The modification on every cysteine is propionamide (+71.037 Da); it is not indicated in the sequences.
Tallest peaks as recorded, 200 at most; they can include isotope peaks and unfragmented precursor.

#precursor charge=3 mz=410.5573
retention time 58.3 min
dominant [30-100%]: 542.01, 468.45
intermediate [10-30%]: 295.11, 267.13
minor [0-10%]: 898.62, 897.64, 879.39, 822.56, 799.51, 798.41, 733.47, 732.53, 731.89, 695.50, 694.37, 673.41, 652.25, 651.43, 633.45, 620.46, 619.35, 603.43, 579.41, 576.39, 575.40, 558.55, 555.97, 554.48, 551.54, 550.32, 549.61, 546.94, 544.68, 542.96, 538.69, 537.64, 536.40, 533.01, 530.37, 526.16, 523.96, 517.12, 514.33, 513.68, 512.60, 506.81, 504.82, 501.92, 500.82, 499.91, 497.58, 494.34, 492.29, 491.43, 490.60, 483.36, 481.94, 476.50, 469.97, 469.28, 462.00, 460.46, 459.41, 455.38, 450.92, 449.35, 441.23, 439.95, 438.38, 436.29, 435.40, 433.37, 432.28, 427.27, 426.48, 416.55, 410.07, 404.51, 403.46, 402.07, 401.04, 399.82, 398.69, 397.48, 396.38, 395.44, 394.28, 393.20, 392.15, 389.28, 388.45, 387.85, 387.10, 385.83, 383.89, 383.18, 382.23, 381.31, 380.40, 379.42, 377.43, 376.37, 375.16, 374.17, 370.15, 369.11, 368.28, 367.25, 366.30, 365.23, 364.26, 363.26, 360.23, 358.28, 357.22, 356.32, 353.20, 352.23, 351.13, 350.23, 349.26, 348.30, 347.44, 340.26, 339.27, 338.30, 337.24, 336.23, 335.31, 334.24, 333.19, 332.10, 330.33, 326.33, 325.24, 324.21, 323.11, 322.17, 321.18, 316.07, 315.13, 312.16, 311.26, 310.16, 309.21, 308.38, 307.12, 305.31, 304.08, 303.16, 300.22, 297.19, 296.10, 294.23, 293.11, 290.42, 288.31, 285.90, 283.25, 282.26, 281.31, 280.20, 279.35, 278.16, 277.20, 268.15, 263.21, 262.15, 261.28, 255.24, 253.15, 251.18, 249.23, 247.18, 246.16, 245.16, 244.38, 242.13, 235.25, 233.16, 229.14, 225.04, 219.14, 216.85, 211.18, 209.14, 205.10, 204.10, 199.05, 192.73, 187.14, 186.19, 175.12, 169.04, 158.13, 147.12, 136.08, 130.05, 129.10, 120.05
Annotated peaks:
  204.10 y2 +GK
  333.19 y3 +E
  432.28 y4 +V
  694.37 y6 +DF
  468.45 y8²⁺ +LK
  542.01 y9²⁺ +F
  295.11 b2 +FF
  798.41 b6
  315.13 y3-H2O
  459.41 y8-H2O²⁺
  267.13 a2
  433.37 y4+i
  695.50 y6+i
  799.51 b6+i
Rank 1: FFLKDFVEGK (0.99)
PTMs: none | Molecular formula: C61H88N12O15 | Theoretical neutral mass: 1228.6492 Da | Precursor mass error: +0.7 ppm | Intensity explained: 58% | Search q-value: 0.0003

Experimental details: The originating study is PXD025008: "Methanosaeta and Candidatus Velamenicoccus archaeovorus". Sample conditions: run type: fraction series; organism: Methanosaeta and Candidatus Velamenicoccus archaeovorus (enrichment culture); material: cells; medium: methanogenic medium with limonene as carbon source; extract: 10 000 S pellet (10kS cells); fraction: gel slice 10. Peptides were generated by digestion with trypsin. For these measurements the instrument was LTQ Orbitrap Velos and fragmentation was done by CID. Fragment tolerance: 0.5 m/z.